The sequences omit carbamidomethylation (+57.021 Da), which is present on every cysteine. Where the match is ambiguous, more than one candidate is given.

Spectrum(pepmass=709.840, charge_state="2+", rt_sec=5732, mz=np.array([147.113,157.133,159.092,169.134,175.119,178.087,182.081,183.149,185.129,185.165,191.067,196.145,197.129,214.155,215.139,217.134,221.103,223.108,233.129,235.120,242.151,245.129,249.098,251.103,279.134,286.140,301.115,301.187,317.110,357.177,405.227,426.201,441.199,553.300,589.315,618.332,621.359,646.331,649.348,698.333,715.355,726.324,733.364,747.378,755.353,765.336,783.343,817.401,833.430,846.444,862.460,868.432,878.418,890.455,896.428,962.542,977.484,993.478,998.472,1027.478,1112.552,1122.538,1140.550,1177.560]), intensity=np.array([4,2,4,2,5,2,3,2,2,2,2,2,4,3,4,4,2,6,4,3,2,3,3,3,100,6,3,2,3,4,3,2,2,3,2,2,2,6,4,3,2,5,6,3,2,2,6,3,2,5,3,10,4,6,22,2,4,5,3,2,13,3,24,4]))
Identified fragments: y1 (182.081), y2 (279.134), y3 (426.201), b2 (251.103), b7 (726.324), b8 (783.343), b9 (896.428), b10 (993.478), b11 (1140.550), b8-H2O (765.336), b9-H2O (878.418), b11-H2O (1122.538), a2 (223.108), a8 (755.353), a9 (868.432), a11 (1112.552), int PF-CO (217.134), int PH (235.120), int PF (245.129), int PHGL (405.227), int PHGLPF (649.348)
What it could be:
* YSGPSPHGLPFPY - 99%
Chemical formula: C69H91N15O18 | Theoretical neutral mass: 1417.6667 Da | Matched intensity: 62% | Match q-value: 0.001 | Measured neutral mass: 1417.665 Da | Termini: one end was not made by the enzyme | Order not shown by the fragments: Y1-S2, G3-H7

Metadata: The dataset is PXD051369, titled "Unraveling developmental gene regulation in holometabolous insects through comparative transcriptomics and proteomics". The sample is from Bombyx mori. Conditions of this sample: material: whole animal; time: egg, freshly laid (white); stage: egg. Digestion enzyme: trypsin. How were the spectra acquired? On Orbitrap Exploris 480, using HCD.